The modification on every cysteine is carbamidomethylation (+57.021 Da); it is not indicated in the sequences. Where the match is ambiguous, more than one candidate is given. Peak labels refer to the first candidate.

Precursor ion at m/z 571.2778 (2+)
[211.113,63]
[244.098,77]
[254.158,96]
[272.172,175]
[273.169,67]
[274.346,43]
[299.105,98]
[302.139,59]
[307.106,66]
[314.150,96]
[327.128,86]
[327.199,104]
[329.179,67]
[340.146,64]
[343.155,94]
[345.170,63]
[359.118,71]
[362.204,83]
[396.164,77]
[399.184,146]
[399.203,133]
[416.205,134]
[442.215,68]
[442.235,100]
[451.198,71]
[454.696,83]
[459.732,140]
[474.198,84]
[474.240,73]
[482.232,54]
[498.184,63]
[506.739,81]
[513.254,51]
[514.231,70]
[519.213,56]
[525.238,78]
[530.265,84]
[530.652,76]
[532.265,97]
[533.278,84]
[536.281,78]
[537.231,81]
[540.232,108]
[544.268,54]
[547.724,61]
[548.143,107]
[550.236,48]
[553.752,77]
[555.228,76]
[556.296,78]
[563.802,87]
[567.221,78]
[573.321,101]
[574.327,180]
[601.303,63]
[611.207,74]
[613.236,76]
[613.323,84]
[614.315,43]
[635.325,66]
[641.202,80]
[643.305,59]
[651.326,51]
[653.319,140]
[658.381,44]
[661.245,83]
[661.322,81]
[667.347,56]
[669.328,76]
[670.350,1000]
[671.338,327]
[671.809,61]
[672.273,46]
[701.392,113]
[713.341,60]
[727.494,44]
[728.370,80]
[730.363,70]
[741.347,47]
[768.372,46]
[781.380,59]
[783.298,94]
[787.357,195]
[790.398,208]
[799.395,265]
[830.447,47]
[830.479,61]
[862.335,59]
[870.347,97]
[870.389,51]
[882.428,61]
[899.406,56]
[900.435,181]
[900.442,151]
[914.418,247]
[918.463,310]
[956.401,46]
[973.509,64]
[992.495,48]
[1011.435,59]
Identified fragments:
| m/z | ion |
|---|---|
| 670.350 | y6 |
| 799.395 | y7 |
| 914.418 | y8 |
| 272.172 | y2 |
| 399.184 | int. PVSD |
| 653.319 | y6-NH3 |
| 343.155 | b3 |
| 359.118 | int. NDE |
| 781.380 | y7-H2O |
| 1011.435 | y9-NH3 |
| 870.389 | b8 |
Peptide: INDEPVSDPR 99%
Share of listed intensity explained: 23% | Protein: Tyrosine--tRNA ligase (tyrS, Q57DI5) | Position in protein: 379-388 | Species: Brucella abortus | Precursor neutral mass: 1140.541 Da | Stretches of unproven order: I1-N2, P5-D8, P9-R10

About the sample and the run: organism=Brucella abortus. The study characterises Mpc, a lipid transport complex with homology to the Mla and Pqi systems, in Brucella abortus, looking at its roles in envelope stress tolerance, macrophage survival and outer membrane vesicle lipid composition. This proteomics dataset is a Strep-tag pull-down of MpcA from a strain carrying chromosomal MpcA-StrepTag, used to identify its interaction partners. The sample: material: cell lysate; extract: Strep-tag affinity pull-down of MpcA (MagStrep XT beads). Digestion of the proteins employed trypsin. Instrument = timsTOF Pro.